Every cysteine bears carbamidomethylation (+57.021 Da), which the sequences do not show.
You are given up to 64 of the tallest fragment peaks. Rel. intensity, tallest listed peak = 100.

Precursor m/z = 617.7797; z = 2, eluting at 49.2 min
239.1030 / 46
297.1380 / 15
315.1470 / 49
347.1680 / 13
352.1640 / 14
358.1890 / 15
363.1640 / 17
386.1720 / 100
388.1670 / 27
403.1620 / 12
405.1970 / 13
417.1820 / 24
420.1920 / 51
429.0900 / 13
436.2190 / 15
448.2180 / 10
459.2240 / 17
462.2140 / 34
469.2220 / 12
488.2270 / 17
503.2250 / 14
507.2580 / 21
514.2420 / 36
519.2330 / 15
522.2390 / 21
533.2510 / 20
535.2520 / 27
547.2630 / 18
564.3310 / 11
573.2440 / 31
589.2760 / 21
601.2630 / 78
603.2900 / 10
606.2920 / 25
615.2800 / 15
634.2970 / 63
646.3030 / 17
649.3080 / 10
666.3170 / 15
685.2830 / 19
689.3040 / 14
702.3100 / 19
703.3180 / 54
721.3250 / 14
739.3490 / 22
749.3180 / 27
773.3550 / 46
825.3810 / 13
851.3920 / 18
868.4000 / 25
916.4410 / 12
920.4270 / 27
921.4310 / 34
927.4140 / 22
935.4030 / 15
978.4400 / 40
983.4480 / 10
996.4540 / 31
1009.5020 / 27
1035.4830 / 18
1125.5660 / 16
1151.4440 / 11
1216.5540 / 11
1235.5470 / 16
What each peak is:
y2	239.1030
b3-H2O	297.1380
b3	315.1470
internal-SQF	363.1640
y3	386.1720
b4	462.2140
b5	533.2510
y5	601.2630
b6	634.2970
y6-NH3	685.2830
y6	702.3100
b7-H2O	703.3180
b7	721.3250
y7	773.3550
y8	920.4270
b9-H2O	978.4400
b9	996.4540
b10-H2O	1035.4830
What it could be:
#1 GAWFATSQFGY, 0.99
Elemental formula: C60H75N13O16
Share of listed intensity explained: 45%
Bond coverage: 7 of 10
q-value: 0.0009
Neutral mass: 1233.545 Da

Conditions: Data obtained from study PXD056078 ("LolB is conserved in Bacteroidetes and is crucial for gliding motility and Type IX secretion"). The specimen is from Flavobacterium johnsoniae. The protein sample was treated with trypsin for digestion. The mass spectrometer was timsTOF Pro.